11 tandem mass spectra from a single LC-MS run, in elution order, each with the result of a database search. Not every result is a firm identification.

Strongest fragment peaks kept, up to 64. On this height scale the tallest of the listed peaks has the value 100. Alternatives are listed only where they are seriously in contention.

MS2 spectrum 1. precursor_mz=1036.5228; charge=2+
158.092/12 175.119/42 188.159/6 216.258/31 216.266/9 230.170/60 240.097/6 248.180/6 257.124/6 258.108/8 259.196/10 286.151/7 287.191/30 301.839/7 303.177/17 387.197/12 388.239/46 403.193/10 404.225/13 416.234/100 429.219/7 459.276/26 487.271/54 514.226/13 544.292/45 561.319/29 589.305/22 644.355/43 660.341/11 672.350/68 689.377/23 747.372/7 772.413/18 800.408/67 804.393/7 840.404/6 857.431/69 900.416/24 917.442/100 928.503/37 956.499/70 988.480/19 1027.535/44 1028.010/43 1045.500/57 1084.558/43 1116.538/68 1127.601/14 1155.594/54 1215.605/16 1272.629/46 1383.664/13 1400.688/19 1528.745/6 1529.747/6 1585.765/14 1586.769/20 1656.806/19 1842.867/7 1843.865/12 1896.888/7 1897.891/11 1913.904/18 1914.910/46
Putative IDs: {"[TMT6plex]-GEAGQQGVAGAP[Oxidation]GSAGQTGAR": 0.90}
PTMs: a TMT 6/10/11-plex tag on the N-terminus and oxidation on P12 | Molecular formula: C80[13C]4H139N28[15N]O32 | Order not fixed by the main ion series: G16-Q17, G19-A20
Matched peaks:
- y1+ +R, 175.119
- y3+ +GA, 303.177
- y4+ +T, 404.225
- y6+ +GQ, 589.305
- y7+ +A, 660.341
- y8+ +S, 747.372
- y9+ +G, 804.393
- y10+ +P[Oxidation], 917.442
- y11+ +A, 988.480
- y12+ +G, 1045.500
- y13+ +A, 1116.538
- y14+ +V, 1215.605
- y15+ +G, 1272.629
- y16+ +Q, 1400.688
- y17+ +Q, 1528.745
- y18+ +G, 1585.765
- y19+ +A, 1656.806
- b1+ +[TMT6plex]-G, 287.191
- b2+ +E, 416.234
- b3+ +A, 487.271
- b4+ +G, 544.292
- b5+ +Q, 672.350
- b6+ +Q, 800.408
- b7+ +G, 857.431
- b8+ +V, 956.499
- b9+ +A, 1027.535
- b10+ +G, 1084.558
- b11+ +A, 1155.594
- y1-NH3+, 158.092
- y3-NH3+, 286.151
- y4-NH3+, 387.197
- y10-NH3+, 900.416
- y16-NH3+, 1383.664
- b7-NH3+, 840.404
- a1+, 259.196
- a2+, 388.239
- a3+, 459.276
- a5+, 644.355
- a6+, 772.413
- a8+, 928.503
- a11+, 1127.601
- precursor-NH3++, 1028.010
- internal-EAG-H2O, 240.097
- internal-QQ, 257.124
- internal-EAG, 258.108
- internal-P[Oxidation]GSAGQ, 514.226
- tag ion, 230.170
- y17+ isotope, 1529.747
- y18+ isotope, 1586.769

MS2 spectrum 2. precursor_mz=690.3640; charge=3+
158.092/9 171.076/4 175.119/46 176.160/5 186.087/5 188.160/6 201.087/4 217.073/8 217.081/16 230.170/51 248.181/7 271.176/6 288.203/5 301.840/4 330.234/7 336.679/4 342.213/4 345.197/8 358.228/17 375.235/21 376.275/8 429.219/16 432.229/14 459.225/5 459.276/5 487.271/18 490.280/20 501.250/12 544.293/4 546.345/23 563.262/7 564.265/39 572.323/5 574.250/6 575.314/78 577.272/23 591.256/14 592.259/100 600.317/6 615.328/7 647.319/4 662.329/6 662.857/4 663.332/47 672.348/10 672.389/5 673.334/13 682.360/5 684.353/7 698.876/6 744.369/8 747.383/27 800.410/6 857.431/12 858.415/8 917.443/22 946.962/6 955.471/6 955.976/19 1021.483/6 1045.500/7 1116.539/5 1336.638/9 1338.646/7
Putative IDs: {"[TMT6plex]-QEQENYK[TMT6plex]N[Deamidated]AESLR with an M+1 precursor": 0.90}
PTMs: a TMT 6/10/11-plex tag on the N-terminus, a TMT 6/10/11-plex tag on K7 and deamidation on N8 | Molecular formula: C82[13C]8H144N22[15N]2O31 | Order not fixed by the main ion series: K7-N8, A9-E10
Matched peaks:
- y1+ +R, 175.119
- y2+ +L, 288.203
- y3+ +S, 375.235
- y5+ +AE, 575.314
- y9++, 662.857
- b1+ +[TMT6plex]-Q, 358.228
- b2+ +E, 487.271
- b3+ +Q, 615.328
- b4+ +E, 744.369
- b5+ +N, 858.415
- b6+ +Y, 1021.483
- b8++ +K[TMT6plex]N[Deamidated], 747.383
- y1-NH3+, 158.092
- y2-NH3+, 271.176
- a1+, 330.234
- a2+, 459.276
- precursor-NH3+++, 684.353
- tag ion, 230.170

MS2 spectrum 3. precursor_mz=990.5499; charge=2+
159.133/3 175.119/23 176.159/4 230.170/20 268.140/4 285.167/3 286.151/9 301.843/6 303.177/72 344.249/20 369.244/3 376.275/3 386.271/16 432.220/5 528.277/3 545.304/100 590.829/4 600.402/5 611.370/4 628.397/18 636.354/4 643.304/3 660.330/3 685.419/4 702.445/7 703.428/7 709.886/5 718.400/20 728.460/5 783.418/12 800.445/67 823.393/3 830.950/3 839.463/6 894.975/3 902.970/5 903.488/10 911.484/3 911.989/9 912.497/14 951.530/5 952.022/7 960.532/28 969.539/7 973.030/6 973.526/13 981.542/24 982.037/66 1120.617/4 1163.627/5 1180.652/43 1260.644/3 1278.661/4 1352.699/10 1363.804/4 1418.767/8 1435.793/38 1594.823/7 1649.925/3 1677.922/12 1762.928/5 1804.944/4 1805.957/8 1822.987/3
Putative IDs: {"[TMT6plex]-RLADDLRGQLSISER, carrying a sodium ion in place of a proton (+21.982 Da) at an undetermined site": 0.25, "none of these": 0.75}
Matched peaks:
- y1+ +R, 175.119
- y10++, 590.829
- y14+, 1594.823
- b1+ +[TMT6plex]-R, 386.271
- b4+ +LAD, 685.419
- b5+ +D, 800.445
- b14+, 1805.957
- b14++, 903.488
- b5-NH3+, 783.418
- b14-NH3++, 894.975
- precursor-H2O++, 981.542
- precursor-NH3++, 982.037
- tag ion, 230.170

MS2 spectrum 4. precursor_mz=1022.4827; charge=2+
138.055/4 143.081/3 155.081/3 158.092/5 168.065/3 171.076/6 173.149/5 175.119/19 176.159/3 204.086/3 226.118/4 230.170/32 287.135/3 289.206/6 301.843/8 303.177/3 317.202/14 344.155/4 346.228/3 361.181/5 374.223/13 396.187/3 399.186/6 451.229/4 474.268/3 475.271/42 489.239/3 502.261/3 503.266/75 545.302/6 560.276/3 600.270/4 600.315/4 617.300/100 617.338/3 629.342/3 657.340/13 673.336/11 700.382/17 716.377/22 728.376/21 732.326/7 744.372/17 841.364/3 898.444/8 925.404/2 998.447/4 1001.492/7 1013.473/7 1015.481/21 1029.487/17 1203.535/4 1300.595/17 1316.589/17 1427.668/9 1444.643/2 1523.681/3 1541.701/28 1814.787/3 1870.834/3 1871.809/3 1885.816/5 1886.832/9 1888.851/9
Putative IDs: {"[TMT6plex]-SGEPGAP[Oxidation]GMP[Oxidation]GLDGAQGER": 0.70, "none of these": 0.30}
Matched peaks:
- y1+ +R, 175.119
- y3+ +GE, 361.181
- y4+ +Q, 489.239
- y5+ +A, 560.276
- y6+ +G, 617.300
- y7+ +D, 732.326
- y10+ +P[Oxidation]GL, 1015.481
- y12+ +GM, 1203.535
- y13+ +P[Oxidation], 1316.589
- y15+ +GA, 1444.643
- y16+ +P, 1541.701
- b1+ +[TMT6plex]-S, 317.202
- b2+ +G, 374.223
- b3+ +E, 503.266
- b4+ +P, 600.315
- b5+ +G, 657.340
- b6+ +A, 728.376
- b8+ +P[Oxidation]G, 898.444
- b9+ +M, 1029.487
- b13+, 1427.668
- y1-NH3+, 158.092
- y2-NH3+, 287.135
- y3-NH3+, 344.155
- y6-NH3+, 600.270
- y10-NH3+, 998.447
- y16-H2O+, 1523.681
- a1+, 289.206
- a2+, 346.228
- a3+, 475.271
- a5+, 629.342
- a6+, 700.382
- a9+, 1001.492
- precursor-H2O++, 1013.473
- internal-P[Oxidation]G-CO, 143.081
- internal-PG, 155.081
- internal-P[Oxidation]G, 171.076
- internal-PGA, 226.118
- internal-PGAP[Oxidation]G, 396.187
- internal-P[Oxidation]GLD, 399.186
- tag ion, 230.170

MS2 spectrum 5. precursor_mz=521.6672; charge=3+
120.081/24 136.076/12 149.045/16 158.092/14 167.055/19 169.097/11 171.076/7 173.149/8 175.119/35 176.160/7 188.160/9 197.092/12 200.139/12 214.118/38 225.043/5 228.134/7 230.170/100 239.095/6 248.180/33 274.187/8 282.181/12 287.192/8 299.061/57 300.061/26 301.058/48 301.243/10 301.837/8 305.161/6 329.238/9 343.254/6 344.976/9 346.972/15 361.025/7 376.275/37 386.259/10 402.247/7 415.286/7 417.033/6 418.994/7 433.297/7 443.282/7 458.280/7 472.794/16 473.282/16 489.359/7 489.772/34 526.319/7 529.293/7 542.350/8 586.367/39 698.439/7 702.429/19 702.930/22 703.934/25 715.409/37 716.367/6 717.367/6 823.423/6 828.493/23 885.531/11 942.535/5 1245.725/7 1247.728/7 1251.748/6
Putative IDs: {"[TMT6plex]-VEEELK[TMT6plex]K[TMT6plex] with an M+1 precursor": 0.55, "none of these": 0.45}
Matched peaks:
- y1+ +K[TMT6plex], 376.275
- b1+ +[TMT6plex]-V, 329.238
- b2+ +E, 458.280
- b4+ +EE, 716.367
- a1+, 301.243
- tag ion, 230.170
- b4+ isotope, 717.367

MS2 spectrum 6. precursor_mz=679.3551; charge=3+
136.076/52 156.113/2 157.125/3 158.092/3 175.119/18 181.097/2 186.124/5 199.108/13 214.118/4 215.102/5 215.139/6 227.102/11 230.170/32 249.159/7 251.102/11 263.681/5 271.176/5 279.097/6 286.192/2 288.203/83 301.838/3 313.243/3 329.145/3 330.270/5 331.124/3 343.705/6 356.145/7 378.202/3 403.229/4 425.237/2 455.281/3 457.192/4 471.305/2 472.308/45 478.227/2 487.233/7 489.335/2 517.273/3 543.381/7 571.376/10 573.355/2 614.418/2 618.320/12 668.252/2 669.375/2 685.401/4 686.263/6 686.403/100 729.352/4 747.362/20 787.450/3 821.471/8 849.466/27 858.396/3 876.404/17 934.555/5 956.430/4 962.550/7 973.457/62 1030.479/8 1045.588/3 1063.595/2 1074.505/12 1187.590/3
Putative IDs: {"K[TMT6plex]NVDYLTPEETNDLR": 0.90, "[TMT6plex]-KNVDYLTPEETNDLR": 0.05}
The fragments leave the site open.
PTMs: a TMT 6/10/11-plex tag on K1 | Molecular formula: C85[13C]4H143N22[15N]O31 | Order not fixed by the main ion series: K1-N2
Matched peaks for the first candidate:
- y1+ +R, 175.119
- y2+ +L, 288.203
- y3+ +D, 403.229
- y4+ +N, 517.273
- y5+ +T, 618.320
- y6+ +E, 747.362
- y7+ +E, 876.404
- y8+ +P, 973.457
- y8++, 487.233
- y9+ +T, 1074.505
- y10+ +L, 1187.590
- b2+ +K[TMT6plex]N, 472.308
- b3+ +V, 571.376
- b3++, 286.192
- b4+ +D, 686.403
- b4++, 343.705
- b5+ +Y, 849.466
- b5++, 425.237
- b6+ +L, 962.550
- b7+ +T, 1063.595
- y1-NH3+, 158.092
- y2-NH3+, 271.176
- y6-H2O+, 729.352
- y7-H2O+, 858.396
- y8-NH3+, 956.430
- y8-H2O++, 478.227
- b2-NH3+, 455.281
- b4-NH3+, 669.375
- b7-H2O+, 1045.588
- a1+, 330.270
- a3+, 543.381
- a5+, 821.471
- a6+, 934.555
- internal-TP-H2O, 181.097
- internal-NV-CO, 186.124
- internal-TP, 199.108
- internal-NV, 214.118
- internal-VD, 215.102
- internal-LT, 215.139
- internal-PE, 227.102
- internal-DY-CO, 251.102
- internal-DY, 279.097
- internal-NVD, 329.145
- internal-TND, 331.124
- internal-PEE, 356.145
- internal-YLT, 378.202
- internal-TPEE, 457.192
- internal-PEETND, 686.263
- immonium Y, 136.076
- tag ion, 230.170

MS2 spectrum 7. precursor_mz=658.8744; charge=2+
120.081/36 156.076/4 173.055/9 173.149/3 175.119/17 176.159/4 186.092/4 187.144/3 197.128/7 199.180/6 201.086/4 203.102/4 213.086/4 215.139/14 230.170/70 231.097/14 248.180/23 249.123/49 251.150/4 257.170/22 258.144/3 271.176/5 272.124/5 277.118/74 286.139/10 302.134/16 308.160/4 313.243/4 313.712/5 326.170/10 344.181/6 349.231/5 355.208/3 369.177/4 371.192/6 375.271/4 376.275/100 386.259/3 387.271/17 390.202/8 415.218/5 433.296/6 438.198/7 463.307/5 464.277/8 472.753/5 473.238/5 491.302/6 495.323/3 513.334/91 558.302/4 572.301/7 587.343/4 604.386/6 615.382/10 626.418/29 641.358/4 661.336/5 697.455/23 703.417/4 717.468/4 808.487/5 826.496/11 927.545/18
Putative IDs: {"FEITEALHK[TMT6plex]": 0.99}
PTMs: a TMT 6/10/11-plex tag on K9 | Molecular formula: C58[13C]4H98N13[15N]O17 | Order not fixed by the main ion series: F1-E2
Matched peaks:
- y1+ +K[TMT6plex], 376.275
- y2+ +H, 513.334
- y3+ +L, 626.418
- y4+ +A, 697.455
- y4++, 349.231
- y5+ +E, 826.496
- y6+ +T, 927.545
- y6++, 464.277
- b2+ +FE, 277.118
- b3+ +I, 390.202
- y2-H2O+, 495.323
- y5-H2O+, 808.487
- b4-H2O+, 473.238
- a2+, 249.123
- internal-IT-CO, 187.144
- internal-IT-H2O, 197.128
- internal-EA, 201.086
- internal-TE-CO, 203.102
- internal-TE-H2O, 213.086
- internal-IT, 215.139
- internal-TE, 231.097
- internal-LH, 251.150
- internal-TEA, 302.134
- internal-EIT-H2O, 326.170
- internal-EIT, 344.181
- internal-ITEA, 415.218
- immonium F, 120.081
- tag ion, 230.170

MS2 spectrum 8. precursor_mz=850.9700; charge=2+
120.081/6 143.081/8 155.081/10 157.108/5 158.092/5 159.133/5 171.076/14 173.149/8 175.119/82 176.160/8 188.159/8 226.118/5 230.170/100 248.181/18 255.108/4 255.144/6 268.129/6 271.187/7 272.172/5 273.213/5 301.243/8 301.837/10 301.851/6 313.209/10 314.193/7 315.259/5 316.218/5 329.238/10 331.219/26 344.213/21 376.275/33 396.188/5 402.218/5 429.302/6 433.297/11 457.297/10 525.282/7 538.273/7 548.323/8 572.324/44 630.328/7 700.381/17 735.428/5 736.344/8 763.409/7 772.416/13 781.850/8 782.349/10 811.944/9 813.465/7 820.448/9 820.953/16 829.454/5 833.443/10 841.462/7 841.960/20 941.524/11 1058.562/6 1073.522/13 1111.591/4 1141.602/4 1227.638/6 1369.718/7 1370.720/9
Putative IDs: {"[TMT6plex]-NLDQLQAEIDRR with an M+1 precursor": 0.99}
PTMs: a TMT 6/10/11-plex tag on the N-terminus | Molecular formula: C68[13C]4H123N22[15N]O24 | Order not fixed by the main ion series: A7-E8, I9-D10
Matched peaks:
- y1+ +R, 175.119
- y2+ +R, 331.219
- b1+ +[TMT6plex]-N, 344.213
- b2+ +L, 457.297
- b3+ +D, 572.324
- b4+ +Q, 700.381
- b5+ +L, 813.465
- b6+ +Q, 941.524
- b8+ +AE, 1141.602
- b10+ +ID, 1369.718
- b11++ +R, 763.409
- y1-H2O+, 157.108
- y1-NH3+, 158.092
- y2-H2O+, 313.209
- y2-NH3+, 314.193
- y9-NH3+, 1111.591
- a1+, 316.218
- a2+, 429.302
- precursor-H2O++, 841.462
- precursor-NH3++, 841.960
- tag ion, 230.170
- b10+ isotope, 1370.720

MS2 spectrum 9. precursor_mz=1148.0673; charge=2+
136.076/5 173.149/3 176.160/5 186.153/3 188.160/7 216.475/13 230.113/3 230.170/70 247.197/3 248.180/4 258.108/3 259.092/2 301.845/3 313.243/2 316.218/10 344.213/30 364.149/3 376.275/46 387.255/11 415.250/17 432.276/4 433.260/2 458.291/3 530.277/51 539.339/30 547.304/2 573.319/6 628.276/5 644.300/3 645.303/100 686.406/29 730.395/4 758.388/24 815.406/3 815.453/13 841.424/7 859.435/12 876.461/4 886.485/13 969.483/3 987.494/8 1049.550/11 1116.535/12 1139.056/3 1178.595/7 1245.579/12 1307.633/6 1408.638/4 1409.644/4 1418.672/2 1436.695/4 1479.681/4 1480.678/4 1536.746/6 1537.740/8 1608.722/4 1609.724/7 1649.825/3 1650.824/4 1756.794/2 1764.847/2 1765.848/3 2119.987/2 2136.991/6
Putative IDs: {"[TMT6plex]-NADDITQEEYAEFYK[TMT6plex] with an M+1 precursor": 0.99}
PTMs: a TMT 6/10/11-plex tag on the N-terminus and a TMT 6/10/11-plex tag on K15 | Molecular formula: C97[13C]8H154N20[15N]2O35 | Order not fixed by the main ion series: none
Matched peaks:
- y1+ +K[TMT6plex], 376.275
- y2+ +Y, 539.339
- y3+ +F, 686.406
- y4+ +E, 815.453
- y5+ +A, 886.485
- y6+ +Y, 1049.550
- y7+ +E, 1178.595
- y8+ +E, 1307.633
- y10+ +TQ, 1536.746
- y11+ +I, 1649.825
- y12+ +D, 1764.847
- b1+ +[TMT6plex]-N, 344.213
- b2+ +A, 415.250
- b3+ +D, 530.277
- b4+ +D, 645.303
- b5+ +I, 758.388
- b6+ +T, 859.435
- b7+ +Q, 987.494
- b8+ +E, 1116.535
- b9+ +E, 1245.579
- b10+ +Y, 1408.638
- b11+ +A, 1479.681
- b12+ +E, 1608.722
- y9-NH3+, 1418.672
- b4-NH3+, 628.276
- b6-H2O+, 841.424
- b7-H2O+, 969.483
- a1+, 316.218
- a2+, 387.255
- a5+, 730.395
- precursor-NH3++, 1139.056
- internal-TQ, 230.113
- internal-QE, 258.108
- internal-EE, 259.092
- internal-EYA, 364.149
- immonium Y, 136.076
- tag ion, 230.170
- b10+ isotope, 1409.644
- b11+ isotope, 1480.678
- y10+ isotope, 1537.740
- b12+ isotope, 1609.724
- y11+ isotope, 1650.824
- y12+ isotope, 1765.848

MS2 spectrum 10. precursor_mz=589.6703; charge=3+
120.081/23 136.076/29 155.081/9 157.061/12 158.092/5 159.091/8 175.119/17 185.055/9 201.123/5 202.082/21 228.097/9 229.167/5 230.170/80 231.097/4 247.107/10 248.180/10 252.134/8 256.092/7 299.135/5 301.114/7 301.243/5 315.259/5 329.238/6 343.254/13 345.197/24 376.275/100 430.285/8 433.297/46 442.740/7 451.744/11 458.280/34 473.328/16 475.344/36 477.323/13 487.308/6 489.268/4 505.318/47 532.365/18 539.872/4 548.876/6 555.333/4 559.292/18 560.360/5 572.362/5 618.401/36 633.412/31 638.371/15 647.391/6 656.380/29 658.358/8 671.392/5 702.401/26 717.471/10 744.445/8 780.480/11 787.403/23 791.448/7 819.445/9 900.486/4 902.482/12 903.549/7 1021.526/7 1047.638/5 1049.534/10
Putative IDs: {"[TMT6plex]-DVDVELFNQTK[TMT6plex] with an M+1 precursor": 0.90}
PTMs: a TMT 6/10/11-plex tag on the N-terminus and a TMT 6/10/11-plex tag on K11 | Molecular formula: C73[13C]8H130N16[15N]2O25 | Order not fixed by the main ion series: V2-D3, F7-Q9
Matched peaks:
- y1+ +K[TMT6plex], 376.275
- y2+ +T, 477.323
- b1+ +[TMT6plex]-D, 345.197
- b3+ +VD, 559.292
- b4+ +V, 658.358
- b5+ +E, 787.403
- b6+ +L, 900.486
- y4-NH3+, 702.401
- internal-VELF, 489.268
- immonium F, 120.081
- tag ion, 230.170

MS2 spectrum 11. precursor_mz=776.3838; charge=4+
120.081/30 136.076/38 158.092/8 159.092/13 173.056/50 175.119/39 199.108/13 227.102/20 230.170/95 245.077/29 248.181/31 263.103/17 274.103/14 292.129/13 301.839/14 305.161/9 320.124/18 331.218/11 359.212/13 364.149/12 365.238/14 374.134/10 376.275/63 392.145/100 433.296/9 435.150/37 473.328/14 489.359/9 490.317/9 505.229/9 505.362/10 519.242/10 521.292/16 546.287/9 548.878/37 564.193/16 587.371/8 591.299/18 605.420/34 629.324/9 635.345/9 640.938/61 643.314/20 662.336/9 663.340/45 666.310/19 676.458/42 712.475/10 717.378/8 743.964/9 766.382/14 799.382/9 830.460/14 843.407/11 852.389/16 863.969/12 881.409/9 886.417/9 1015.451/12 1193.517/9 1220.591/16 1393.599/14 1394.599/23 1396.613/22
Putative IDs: unknown

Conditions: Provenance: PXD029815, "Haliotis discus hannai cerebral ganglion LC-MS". Species of origin: Haliotis discus hannai. The study asks why abalone movement behaviour differs between day and night. Cerebral ganglia of Haliotis discus hannai were collected at midnight (group D) and noon (group L) and compared by TMT quantitative proteomics; the labelled peptide mix was fractionated into 10 fractions, each run once. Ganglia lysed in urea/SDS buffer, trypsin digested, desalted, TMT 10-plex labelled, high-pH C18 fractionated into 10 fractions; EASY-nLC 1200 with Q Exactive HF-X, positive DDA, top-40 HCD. Enzyme: trypsin. Fragmentation by HCD.